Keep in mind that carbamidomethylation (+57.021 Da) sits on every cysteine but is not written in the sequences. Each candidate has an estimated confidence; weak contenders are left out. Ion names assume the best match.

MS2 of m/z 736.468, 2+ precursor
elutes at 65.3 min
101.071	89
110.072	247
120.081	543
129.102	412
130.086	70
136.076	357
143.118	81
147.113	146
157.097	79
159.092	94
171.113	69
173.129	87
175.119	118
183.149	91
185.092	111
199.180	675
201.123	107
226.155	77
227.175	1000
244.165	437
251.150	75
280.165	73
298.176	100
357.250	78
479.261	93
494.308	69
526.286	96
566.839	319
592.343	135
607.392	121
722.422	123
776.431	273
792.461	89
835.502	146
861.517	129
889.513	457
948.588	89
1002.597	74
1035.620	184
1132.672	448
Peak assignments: 110.072 -> imm H | 129.102 -> y1-H2O | 130.086 -> y1-NH3 | 147.113 -> y1 | 157.097 -> internal PS-CO | 173.129 -> internal SL-CO | 185.092 -> internal PS | 199.180 -> a2 | 201.123 -> internal SL | 226.155 -> y2-H2O | 227.175 -> b2 | 244.165 -> y2 | 251.150 -> internal LH | 280.165 -> internal LPS-H2O | 298.176 -> internal LPS | 357.250 -> y3 | 479.261 -> internal LDLH | 494.308 -> y4 | 526.286 -> internal PSLLD | 566.839 -> y10++ | 607.392 -> y5 | 722.422 -> y6 | 835.502 -> y7 | 948.588 -> y8 | 1035.620 -> y9 | 1132.672 -> y10
Sequences that fit:
- LLLPSLLDLHLPK [very high]
Mods: none
Chemical formula: C71H122N16O17
Theoretical neutral mass: 1470.9174 Da
Residues the ladder does not order: none

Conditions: Peptides were produced with trypsin as the protease. For these measurements the instrument was Q Exactive HF-X.